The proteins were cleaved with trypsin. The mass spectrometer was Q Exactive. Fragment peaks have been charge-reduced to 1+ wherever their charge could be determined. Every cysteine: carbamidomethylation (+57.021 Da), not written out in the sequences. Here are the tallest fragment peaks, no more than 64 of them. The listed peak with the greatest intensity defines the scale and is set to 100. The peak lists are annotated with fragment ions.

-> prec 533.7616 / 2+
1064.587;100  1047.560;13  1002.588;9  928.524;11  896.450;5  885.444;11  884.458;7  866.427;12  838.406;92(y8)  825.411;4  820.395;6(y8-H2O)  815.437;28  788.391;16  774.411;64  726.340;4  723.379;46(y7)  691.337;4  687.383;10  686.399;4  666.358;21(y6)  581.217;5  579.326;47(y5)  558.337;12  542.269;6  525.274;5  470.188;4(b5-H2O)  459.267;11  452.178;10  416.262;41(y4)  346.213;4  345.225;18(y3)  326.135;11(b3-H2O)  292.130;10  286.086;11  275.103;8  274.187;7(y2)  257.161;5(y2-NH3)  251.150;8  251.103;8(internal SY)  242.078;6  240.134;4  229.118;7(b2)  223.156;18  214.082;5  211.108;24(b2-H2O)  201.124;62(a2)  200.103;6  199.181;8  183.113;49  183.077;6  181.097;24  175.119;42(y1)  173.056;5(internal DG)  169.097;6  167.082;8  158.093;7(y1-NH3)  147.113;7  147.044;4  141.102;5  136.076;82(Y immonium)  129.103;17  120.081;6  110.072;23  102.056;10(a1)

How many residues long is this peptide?
Residue count: 10.

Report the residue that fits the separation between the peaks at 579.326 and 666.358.
Subtraction gives 87.032, which matches the residue mass of serine (S) (87.032).

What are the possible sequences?
EVDGSYAAVR - high, 99%